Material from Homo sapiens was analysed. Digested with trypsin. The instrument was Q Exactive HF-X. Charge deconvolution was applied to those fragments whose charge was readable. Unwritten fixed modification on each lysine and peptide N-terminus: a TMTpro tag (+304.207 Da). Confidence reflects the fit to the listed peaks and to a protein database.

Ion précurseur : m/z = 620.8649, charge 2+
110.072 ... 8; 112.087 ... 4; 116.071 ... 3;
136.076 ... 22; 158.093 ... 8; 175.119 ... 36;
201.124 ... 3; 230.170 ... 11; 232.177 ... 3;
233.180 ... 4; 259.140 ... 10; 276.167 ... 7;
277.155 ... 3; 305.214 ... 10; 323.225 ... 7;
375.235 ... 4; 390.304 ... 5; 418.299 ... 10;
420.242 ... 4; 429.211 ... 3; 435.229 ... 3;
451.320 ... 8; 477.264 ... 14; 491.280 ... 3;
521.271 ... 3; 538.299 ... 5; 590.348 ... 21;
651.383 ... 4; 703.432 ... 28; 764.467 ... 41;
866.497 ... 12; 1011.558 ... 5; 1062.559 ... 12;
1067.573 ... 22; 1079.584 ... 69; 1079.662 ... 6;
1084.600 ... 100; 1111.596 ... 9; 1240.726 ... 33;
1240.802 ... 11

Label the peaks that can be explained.
ion	m/z
immonium R-NH3	112.087
immonium Y	136.076
y1-NH3	158.093
y1	175.119
y2-NH3	259.140
y2	276.167
intact tag	305.214
y3	375.235
b2	477.264
y4-NH3	521.271
y4	538.299
b3	590.348
y5	651.383
b4	703.432
y6	764.467
b5	866.497
p	1240.726

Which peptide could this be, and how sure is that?
GDIIYVTR
How sure: very high

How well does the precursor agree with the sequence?
The error is +0.4 ppm relative to the theoretical m/z of 620.8647.

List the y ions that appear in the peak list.
y1, y2, y3, y4, y5 and y6.

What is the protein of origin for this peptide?
Rho guanine nucleotide exchange factor 6 (ARHGEF6, Q15052), residues 184 to 191.

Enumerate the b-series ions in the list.
b2, b3, b4 and b5.